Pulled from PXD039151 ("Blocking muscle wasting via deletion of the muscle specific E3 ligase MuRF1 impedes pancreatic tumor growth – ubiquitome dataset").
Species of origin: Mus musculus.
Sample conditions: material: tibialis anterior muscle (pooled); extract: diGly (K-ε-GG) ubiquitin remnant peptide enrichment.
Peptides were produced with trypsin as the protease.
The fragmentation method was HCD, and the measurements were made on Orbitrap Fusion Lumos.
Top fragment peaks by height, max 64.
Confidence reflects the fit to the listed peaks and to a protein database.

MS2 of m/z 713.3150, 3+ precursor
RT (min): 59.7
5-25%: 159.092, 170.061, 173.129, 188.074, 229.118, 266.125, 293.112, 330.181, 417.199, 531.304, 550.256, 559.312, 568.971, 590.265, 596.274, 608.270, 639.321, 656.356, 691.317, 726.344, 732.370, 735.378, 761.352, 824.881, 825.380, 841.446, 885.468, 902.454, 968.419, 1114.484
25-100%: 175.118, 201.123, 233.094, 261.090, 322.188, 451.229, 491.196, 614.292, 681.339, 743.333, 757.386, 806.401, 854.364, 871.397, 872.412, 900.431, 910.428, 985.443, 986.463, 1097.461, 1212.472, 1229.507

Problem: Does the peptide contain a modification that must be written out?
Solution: None to report.

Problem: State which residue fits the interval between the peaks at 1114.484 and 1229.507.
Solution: The difference is 115.023, which corresponds to aspartate (D), residue mass 115.027.

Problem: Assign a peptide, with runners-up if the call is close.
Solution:
  MEFTVTSLDENQEYEFR, confident

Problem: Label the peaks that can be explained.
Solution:
* 175.118 = y(1)
* 322.188 = y(2)
* 451.229 = y(3)
* 614.292 = y(4)
* 743.333 = y(5)
* 871.397 = y(6)
* 985.443 = y(7)
* 1114.484 = y(8)
* 1229.507 = y(9)
* 261.090 = b(2)
* 608.270 = b(5)
* 596.274 = y(4)-18
* 854.364 = y(6)-17
* 968.419 = y(7)-17
* 1097.461 = y(8)-17
* 1212.472 = y(9)-17
* 491.196 = b(4)-18
* 590.265 = b(5)-18
* 691.317 = b(6)-18
* 233.094 = a(2)
* 173.129 = internal TV-28
* 201.123 = internal TV
* 229.118 = internal LD
* 293.112 = internal EY
* 417.199 = internal TSLD